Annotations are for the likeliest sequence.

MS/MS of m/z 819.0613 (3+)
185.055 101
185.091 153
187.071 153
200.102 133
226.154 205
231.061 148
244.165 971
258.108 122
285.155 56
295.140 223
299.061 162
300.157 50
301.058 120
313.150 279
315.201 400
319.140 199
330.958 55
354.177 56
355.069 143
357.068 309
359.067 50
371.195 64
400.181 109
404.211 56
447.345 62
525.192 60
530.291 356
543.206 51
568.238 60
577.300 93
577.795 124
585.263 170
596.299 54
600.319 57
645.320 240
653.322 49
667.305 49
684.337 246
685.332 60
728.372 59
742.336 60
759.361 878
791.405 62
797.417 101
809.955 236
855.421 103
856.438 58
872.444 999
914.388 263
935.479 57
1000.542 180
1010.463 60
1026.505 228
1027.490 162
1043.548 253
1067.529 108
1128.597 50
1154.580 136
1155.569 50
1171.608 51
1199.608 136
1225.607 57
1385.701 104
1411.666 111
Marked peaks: none
Peptide: unknown
Observed mass: 2454.162 Da

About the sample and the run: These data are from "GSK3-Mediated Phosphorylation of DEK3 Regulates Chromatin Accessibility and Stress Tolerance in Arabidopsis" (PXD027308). Sampled organism(s): Arabidopsis thaliana. Experimental condition: material: seedling nuclei; time: 10 days old; genotype: DEK3-GFP wild type; treatment: GFP immunoprecipitation; extract: anti-GFP pull-down of cross-linked nuclear extract. The proteins had been digested by trypsin. The instrument in this experiment was Q Exactive; ions were fragmented by HCD.